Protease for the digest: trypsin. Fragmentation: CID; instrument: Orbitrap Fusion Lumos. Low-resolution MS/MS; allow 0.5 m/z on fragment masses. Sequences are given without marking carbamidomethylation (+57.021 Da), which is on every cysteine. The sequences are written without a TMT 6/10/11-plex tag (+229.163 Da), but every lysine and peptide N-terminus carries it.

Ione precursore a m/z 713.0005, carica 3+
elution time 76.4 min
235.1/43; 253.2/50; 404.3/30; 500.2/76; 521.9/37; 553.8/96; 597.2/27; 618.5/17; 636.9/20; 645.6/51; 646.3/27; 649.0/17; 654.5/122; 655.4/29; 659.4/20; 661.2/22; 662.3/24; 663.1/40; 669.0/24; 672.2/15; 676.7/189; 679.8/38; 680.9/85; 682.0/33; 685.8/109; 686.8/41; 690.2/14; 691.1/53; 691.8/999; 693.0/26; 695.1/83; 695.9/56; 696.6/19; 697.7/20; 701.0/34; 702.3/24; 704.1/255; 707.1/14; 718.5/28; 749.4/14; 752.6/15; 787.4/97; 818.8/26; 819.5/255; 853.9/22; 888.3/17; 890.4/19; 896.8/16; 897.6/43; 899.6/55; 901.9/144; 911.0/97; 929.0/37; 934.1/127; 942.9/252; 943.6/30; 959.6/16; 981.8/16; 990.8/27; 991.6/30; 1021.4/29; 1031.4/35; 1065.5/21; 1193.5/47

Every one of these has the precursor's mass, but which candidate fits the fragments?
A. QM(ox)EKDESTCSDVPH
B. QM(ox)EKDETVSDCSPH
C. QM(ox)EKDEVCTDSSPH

QM(ox)EKDETVSDCSPH, labeled B.

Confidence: 0.99
Peak annotations: 235.1 y(2)-H2O, 253.2 y(2), 500.2 y(4), 553.8 b(5)++, 597.2 y(5)-H2O, 669.0 b(7)++, 702.3 y(6), 718.5 b(8)++, 819.5 b(10)++, 899.6 b(11)++, 934.1 b(12)-H2O++, 942.9 b(12)++, 1031.4 y(9)